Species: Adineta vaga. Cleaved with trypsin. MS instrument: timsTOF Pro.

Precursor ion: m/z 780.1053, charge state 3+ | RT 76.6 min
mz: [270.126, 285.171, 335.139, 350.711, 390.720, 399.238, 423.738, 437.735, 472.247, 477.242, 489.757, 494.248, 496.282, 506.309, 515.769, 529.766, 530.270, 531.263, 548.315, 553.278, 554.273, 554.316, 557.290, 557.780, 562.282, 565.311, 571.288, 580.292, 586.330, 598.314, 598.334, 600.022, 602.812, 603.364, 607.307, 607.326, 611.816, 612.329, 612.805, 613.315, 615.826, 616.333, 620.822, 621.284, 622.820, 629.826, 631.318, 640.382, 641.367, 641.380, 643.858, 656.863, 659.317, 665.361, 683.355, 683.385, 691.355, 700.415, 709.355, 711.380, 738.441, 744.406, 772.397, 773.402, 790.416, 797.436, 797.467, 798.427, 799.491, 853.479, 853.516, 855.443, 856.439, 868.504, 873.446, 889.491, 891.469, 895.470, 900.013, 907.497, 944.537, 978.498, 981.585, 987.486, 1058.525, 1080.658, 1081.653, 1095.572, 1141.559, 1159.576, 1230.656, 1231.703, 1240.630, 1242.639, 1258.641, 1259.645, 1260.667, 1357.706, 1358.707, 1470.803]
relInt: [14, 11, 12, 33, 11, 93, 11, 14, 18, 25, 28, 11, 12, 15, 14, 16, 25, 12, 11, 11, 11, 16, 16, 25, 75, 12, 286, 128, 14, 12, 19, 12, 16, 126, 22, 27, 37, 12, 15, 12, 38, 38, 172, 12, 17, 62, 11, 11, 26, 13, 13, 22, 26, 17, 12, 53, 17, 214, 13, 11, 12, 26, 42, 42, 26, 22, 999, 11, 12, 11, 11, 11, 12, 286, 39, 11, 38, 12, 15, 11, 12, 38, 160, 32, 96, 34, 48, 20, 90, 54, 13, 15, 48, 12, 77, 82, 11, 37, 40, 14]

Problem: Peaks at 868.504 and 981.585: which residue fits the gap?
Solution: They sit 113.081 apart, and that matches leucine or isoleucine (L/I) (residue mass 113.084).

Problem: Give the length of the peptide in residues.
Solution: It has 22 residues.

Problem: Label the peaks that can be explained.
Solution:
  350.71 y6 2+
  390.72 y7-NH3 2+
  399.24 y7 2+
  494.25 b9 2+
  506.31 y4
  529.77 b10 2+
  571.29 b11-H2O 2+
  580.29 b11 2+
  586.33 y5-NH3
  603.36 y5
  620.82 b12-H2O 2+
  629.83 b12 2+
  631.32 a6
  659.32 b6
  683.39 y6-NH3
  700.42 y6
  744.41 a7
  772.40 b7
  773.40 b7 isotope
  797.47 y7
  855.44 b8-H2O
  868.50 y8
  873.45 b8
  900.01 y17-H2O 2+
  944.54 y18 2+
  981.59 y9
  987.49 b9
  1058.53 b10
  1080.66 y10
  1141.56 b11-H2O
  1159.58 b11
  1230.66 a12
  1240.63 b12-H2O
  1258.64 b12
  1259.65 b12 isotope
  1357.71 b13
  1358.71 b13 isotope
  1470.80 b14

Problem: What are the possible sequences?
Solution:
#1 YSTVAHLTNATVVIAPPPIFAR (secure, 99%)